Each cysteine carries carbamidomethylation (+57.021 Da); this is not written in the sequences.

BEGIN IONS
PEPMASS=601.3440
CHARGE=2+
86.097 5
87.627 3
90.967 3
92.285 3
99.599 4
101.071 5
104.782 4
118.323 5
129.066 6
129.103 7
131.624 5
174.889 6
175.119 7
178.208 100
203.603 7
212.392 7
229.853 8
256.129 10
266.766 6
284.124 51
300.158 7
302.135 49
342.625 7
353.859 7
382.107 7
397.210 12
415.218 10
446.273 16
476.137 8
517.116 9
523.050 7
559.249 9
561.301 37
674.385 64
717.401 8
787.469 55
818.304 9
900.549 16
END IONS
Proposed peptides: unidentified

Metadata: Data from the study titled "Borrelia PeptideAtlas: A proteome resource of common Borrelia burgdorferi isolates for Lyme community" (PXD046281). Sampled organism(s): Borreliella burgdorferi. The sample: run type: fraction series; strain: B31-5A4; extract: total proteome, high pH reversed-phase fractionation; fraction: fraction 10.